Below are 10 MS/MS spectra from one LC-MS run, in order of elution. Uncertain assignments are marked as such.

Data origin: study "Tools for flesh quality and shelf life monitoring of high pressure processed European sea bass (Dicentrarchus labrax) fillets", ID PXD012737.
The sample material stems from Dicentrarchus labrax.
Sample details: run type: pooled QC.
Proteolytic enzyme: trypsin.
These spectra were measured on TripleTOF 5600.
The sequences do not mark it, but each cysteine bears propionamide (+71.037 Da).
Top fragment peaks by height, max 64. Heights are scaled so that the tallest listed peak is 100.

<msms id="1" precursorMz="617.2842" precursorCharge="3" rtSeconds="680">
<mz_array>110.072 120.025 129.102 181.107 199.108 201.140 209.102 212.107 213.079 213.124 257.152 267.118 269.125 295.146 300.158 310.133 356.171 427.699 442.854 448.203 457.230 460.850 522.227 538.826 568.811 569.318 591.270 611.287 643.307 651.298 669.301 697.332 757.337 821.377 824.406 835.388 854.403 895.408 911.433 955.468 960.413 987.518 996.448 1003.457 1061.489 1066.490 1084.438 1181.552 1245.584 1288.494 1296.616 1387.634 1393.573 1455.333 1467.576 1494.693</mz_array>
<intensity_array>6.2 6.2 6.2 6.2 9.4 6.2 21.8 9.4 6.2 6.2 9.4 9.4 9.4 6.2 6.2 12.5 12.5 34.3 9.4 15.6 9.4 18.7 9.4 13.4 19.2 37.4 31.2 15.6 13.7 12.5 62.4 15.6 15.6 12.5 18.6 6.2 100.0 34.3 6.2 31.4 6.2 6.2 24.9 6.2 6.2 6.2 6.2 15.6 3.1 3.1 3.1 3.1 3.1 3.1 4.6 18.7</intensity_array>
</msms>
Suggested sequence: AHFTPDPETPNMEHAR
Confidence: fairly confident
Modified residues: none
Elemental formula: C79H116N24O26S
Monoisotopic mass: 1848.8213 Da
Precursor mass error: +5.1 ppm
Bonds covered: 8 of 15
Peak assignments:
  110.072 imm H
  181.107 a2
  199.108 internal-TP
  209.102 b2
  356.171 b3
  427.699 y7 2+
  448.203 b8 2+
  457.230 b4
  591.270 y10 2+
  611.287 precursor-H2O 3+
  643.307 y5
  651.298 b6-H2O
  669.301 b6
  757.337 y6
  821.377 y14 2+
  854.403 y7
  895.408 b8
  996.448 b9
  1066.490 y9-H2O
  1181.552 y10
  1494.693 y13

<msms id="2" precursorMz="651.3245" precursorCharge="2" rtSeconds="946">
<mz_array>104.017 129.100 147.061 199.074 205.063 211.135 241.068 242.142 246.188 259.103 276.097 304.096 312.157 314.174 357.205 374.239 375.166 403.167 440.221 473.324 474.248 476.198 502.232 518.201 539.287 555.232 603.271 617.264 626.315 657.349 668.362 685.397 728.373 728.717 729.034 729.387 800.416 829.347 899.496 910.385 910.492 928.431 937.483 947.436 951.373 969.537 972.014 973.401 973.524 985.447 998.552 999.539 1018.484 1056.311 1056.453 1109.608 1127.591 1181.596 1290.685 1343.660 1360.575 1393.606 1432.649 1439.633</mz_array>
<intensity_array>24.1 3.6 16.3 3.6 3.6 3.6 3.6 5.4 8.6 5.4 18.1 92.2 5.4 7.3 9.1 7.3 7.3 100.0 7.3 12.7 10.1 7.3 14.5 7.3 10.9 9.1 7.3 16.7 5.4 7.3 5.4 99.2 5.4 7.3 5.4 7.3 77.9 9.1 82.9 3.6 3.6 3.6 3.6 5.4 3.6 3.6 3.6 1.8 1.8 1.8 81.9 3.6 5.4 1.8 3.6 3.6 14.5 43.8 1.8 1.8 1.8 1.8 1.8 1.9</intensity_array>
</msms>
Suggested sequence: CEVVDPDVQVK
Confidence: confident
Modified residues: only the fixed ones
Elemental formula: C55H92N14O20S
Monoisotopic mass: 1300.6333 Da
Precursor mass error: +0.9 ppm
Bonds covered: 8 of 10
Peak assignments:
  147.061 a1
  276.097 a2
  304.096 b2
  312.157 internal-VDP
  314.174 internal-VVD
  374.239 y3
  375.166 a3
  403.167 b3
  502.232 b4
  539.287 internal-PDVQV
  617.264 b5
  668.362 y6-NH3
  685.397 y6
  800.416 y7
  829.347 b7
  899.496 y8
  910.385 b8-H2O
  998.552 y9
  1056.453 b9
  1127.591 y10

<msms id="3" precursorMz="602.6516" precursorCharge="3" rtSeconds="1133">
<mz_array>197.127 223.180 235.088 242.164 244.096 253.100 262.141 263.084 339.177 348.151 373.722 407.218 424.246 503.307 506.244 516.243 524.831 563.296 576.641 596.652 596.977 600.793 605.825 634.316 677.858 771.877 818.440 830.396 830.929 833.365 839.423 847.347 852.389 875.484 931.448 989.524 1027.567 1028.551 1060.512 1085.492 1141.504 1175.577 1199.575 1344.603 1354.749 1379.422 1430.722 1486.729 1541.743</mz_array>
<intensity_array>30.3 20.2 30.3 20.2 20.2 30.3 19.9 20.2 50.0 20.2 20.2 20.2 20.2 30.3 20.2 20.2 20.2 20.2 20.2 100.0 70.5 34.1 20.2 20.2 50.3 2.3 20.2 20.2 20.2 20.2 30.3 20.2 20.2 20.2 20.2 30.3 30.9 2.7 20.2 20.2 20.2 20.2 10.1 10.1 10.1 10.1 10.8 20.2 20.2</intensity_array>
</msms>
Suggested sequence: (pyro)-QLNIDHLNEDKLKDK
Confidence: fairly confident
Modified residues: cyclisation to pyroglutamate on the N-terminus
Elemental formula: C78H128N22O27
Monoisotopic mass: 1804.9319 Da
Precursor mass error: +0.6 ppm
Bonds covered: 5 of 14
Peak assignments:
  197.127 a2
  262.141 y2
  373.722 y6 2+
  596.652 precursor-H2O 3+
  596.977 precursor-NH3 3+
  677.858 y11 2+
  875.484 y7
  931.448 b8
  989.524 y8
  1060.512 b9

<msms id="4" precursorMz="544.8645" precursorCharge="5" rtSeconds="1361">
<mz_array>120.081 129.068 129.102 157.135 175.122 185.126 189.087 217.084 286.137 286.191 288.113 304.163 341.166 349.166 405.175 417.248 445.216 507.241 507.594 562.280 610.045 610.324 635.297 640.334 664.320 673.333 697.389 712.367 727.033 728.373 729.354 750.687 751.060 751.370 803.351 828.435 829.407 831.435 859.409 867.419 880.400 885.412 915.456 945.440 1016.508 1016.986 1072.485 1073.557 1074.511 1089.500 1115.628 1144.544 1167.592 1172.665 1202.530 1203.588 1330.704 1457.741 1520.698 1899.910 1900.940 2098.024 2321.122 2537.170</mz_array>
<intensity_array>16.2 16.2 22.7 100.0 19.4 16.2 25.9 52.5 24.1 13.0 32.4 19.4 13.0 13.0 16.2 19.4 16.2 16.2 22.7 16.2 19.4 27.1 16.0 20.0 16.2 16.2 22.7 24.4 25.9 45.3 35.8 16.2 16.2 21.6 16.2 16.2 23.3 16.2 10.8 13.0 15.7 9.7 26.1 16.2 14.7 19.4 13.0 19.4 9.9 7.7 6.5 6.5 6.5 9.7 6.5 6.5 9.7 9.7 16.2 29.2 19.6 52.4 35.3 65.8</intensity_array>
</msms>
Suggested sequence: AITDAAMM(ox)AEELKKEQDTSSHLER
Confidence: tentative
Runners-up: AITDAAM(ox)MAEELKKEQDTSSHLER (tentative)
The peaks do not settle the modification site.
Peak assignments under the best match:
  157.135 a2
  175.122 y1
  185.126 b2
  304.163 y2
  417.248 y3
  728.373 y6
  751.370 b14-H2O 2+
  803.351 b8-H2O
  829.407 y7
  880.400 b16-NH3 2+
  1072.485 y9
  1089.500 y18 2+
  1457.741 y12
  1899.910 y16

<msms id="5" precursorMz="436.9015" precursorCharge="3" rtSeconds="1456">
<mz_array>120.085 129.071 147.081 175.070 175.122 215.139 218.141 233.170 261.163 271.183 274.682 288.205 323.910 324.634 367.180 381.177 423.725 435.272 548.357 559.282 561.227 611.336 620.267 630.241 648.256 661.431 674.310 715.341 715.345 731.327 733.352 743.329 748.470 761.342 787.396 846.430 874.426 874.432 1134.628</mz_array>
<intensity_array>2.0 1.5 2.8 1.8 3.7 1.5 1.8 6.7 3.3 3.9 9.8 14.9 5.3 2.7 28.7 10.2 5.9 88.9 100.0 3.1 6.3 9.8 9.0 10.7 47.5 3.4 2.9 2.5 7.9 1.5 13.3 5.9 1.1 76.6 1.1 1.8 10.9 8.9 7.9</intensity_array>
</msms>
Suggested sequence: SSDRDSILFIR
Confidence: confident
Modified residues: none
Elemental formula: C56H93N17O19
Monoisotopic mass: 1307.6834 Da
Precursor mass error: -0.5 ppm
Bonds covered: 8 of 10
Peak assignments:
  175.070 b2
  175.122 y1
  218.141 y3 2+
  274.682 y4 2+
  288.205 y2
  324.634 b6 2+
  381.177 b7 2+
  435.272 y3
  548.357 y4
  559.282 b10-NH3 2+
  561.227 b5
  611.336 y10 2+
  620.267 a6
  630.241 b6-H2O
  648.256 b6
  661.431 y5
  733.352 a7
  743.329 b7-H2O
  748.470 y6
  761.342 b7
  846.430 a8
  874.426 b8
  1134.628 y9

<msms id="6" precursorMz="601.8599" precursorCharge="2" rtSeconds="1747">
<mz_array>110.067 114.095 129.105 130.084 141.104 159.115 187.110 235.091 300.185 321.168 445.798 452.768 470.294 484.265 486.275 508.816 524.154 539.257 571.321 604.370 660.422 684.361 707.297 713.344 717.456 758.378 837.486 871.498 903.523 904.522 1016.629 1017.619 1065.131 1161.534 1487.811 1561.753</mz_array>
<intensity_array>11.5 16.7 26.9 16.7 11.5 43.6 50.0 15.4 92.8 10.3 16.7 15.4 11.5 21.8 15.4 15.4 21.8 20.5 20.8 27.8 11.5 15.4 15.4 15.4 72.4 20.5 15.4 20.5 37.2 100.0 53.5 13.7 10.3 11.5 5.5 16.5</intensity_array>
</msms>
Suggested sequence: SVLWLTDKLK
Confidence: fairly confident
Modified residues: none
Elemental formula: C57H95N13O15
Monoisotopic mass: 1201.7071 Da
Precursor mass error: -1.5 ppm
Bonds covered: 3 of 9
Peak assignments:
  129.105 y1-H2O
  159.115 a2
  187.110 b2
  486.275 b4
  508.816 y8 2+
  604.370 y5
  717.456 y6
  1016.629 y8

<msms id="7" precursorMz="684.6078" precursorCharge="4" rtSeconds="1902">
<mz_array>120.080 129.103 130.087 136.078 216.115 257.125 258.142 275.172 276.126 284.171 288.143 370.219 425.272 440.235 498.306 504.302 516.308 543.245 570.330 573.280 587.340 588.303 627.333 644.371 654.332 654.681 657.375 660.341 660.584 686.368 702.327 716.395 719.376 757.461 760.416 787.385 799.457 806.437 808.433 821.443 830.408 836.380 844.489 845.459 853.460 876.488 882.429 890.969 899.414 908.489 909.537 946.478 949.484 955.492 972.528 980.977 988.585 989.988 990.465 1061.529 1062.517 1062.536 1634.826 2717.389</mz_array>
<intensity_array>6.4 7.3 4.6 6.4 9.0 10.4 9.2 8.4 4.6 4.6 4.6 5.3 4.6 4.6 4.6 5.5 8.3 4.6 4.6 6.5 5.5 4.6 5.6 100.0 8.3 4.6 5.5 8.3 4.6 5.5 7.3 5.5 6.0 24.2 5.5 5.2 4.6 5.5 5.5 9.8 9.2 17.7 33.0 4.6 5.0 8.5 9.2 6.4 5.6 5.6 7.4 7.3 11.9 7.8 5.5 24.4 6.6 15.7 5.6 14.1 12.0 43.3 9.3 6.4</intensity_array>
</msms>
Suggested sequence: KDFETSQLLSKIEDEQSLGAQLQK
Confidence: fairly confident
Modified residues: none
Elemental formula: C118H195N31O43
Monoisotopic mass: 2734.4025 Da
Precursor mass error: -0.1 ppm
Bonds covered: 11 of 23
Peak assignments:
  120.080 imm F
  129.103 y1-H2O
  130.087 y1-NH3
  257.125 internal-GAQ
  258.142 y2-NH3
  275.172 y2
  498.306 y4-H2O
  516.308 y4
  570.330 y5-NH3
  587.340 y5
  644.371 y6
  757.461 y7
  760.416 b13 2+
  836.380 b7
  844.489 y8
  882.429 b15 2+
  946.478 b16 2+
  972.528 y9
  980.977 b17-H2O 2+
  989.988 b17 2+
  1062.536 b9
  1634.826 b14

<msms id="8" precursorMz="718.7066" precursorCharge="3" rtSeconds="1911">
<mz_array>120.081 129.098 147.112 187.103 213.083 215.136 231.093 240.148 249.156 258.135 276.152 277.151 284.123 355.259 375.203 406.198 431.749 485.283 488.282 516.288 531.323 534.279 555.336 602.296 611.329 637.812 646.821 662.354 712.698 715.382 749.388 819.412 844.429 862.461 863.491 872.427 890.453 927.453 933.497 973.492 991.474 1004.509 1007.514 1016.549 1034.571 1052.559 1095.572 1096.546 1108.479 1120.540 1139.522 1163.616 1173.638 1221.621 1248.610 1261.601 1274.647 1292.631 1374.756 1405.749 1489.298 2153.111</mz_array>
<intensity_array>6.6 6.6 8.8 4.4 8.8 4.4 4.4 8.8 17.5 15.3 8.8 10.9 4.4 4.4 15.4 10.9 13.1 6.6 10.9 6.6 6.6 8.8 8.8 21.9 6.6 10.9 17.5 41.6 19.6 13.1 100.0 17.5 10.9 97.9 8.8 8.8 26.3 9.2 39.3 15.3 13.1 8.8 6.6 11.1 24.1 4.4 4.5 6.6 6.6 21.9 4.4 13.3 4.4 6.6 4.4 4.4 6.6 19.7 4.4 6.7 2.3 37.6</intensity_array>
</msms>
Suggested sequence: IYEKVGEATETALSCLVEK
Confidence: confident
Modified residues: only the fixed ones
Elemental formula: C94H156N22O33S
Monoisotopic mass: 2153.0926 Da
Precursor mass error: +2.5 ppm
Bonds covered: 12 of 18
Peak assignments:
  147.112 y1
  249.156 a2
  276.152 y2
  277.151 b2
  375.203 y6 2+
  406.198 b3
  516.288 b4-H2O
  602.296 b11-H2O 2+
  637.812 b12-H2O 2+
  646.821 b12 2+
  662.354 y5
  712.698 precursor-H2O 3+
  749.388 y6
  819.412 b7
  862.461 y7
  890.453 b8
  933.497 y8
  973.492 b9-H2O
  1004.509 b18 2+
  1016.549 y9-H2O
  1034.571 y9
  1120.540 b10
  1163.616 y10
  1221.621 b11
  1274.647 b12-H2O
  1292.631 b12
  1405.749 b13

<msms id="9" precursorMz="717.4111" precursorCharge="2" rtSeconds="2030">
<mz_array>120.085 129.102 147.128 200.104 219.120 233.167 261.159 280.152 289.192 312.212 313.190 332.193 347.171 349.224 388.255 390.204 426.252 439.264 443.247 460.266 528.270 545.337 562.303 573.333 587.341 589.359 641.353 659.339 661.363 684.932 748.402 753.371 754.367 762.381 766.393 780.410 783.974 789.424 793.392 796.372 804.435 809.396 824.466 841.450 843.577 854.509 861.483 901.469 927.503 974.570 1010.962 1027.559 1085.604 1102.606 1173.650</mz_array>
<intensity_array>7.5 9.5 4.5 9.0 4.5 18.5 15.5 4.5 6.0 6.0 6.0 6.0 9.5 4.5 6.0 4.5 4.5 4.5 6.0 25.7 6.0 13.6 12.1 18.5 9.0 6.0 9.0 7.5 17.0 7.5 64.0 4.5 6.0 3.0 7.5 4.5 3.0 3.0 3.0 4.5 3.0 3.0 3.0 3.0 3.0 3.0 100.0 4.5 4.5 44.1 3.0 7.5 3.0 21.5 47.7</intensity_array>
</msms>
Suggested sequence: IFAQIISVCVAAK
Confidence: confident
Modified residues: only the fixed ones
Elemental formula: C66H112N16O17S
Monoisotopic mass: 1432.8112 Da
Precursor mass error: -2.5 ppm
Bonds covered: 9 of 12
Peak assignments:
  129.102 y1-H2O
  200.104 internal-AQ
  233.167 a2
  261.159 b2
  289.192 y3
  332.193 b3
  347.171 internal-FAQ
  388.255 y4
  562.303 y5
  573.333 b5
  587.341 y11 2+
  661.363 y6
  748.402 y7
  854.509 b8-H2O
  861.483 y8
  974.570 y9
  1085.604 y10-NH3
  1173.650 y11

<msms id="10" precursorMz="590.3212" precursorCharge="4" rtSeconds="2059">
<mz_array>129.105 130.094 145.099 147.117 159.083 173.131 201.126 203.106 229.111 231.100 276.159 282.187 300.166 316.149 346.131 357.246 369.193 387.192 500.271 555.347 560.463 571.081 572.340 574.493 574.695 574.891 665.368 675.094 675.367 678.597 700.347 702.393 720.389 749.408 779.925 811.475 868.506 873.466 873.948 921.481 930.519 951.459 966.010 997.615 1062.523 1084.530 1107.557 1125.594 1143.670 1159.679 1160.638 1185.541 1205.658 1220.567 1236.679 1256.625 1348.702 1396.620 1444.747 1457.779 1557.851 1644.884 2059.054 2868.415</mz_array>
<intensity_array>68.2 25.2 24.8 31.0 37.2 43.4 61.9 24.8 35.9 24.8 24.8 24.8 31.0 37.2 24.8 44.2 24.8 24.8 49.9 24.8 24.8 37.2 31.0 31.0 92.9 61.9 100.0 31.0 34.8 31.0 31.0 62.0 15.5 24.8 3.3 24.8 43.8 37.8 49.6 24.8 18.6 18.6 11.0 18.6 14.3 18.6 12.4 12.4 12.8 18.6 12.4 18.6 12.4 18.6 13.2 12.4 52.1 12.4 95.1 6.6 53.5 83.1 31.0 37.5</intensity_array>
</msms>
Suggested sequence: LSVEALTSLDGEFKGKYYPLK
Confidence: confident
Modified residues: none
Elemental formula: C110H172N24O33
Monoisotopic mass: 2357.2519 Da
Precursor mass error: +1.6 ppm
Bonds covered: 13 of 20
Peak assignments:
  129.105 y1-H2O
  147.117 y1
  173.131 a2
  201.126 b2
  282.187 b3-H2O
  357.246 y3
  387.192 internal-SVEA
  500.271 b5
  572.340 y9 2+
  665.368 y11 2+
  811.475 y6
  868.506 y7
  873.466 y15 2+
  921.481 y16-NH3 2+
  1143.670 y9
  1444.747 y12
  1557.851 y13
  1644.884 y14
  2059.054 y18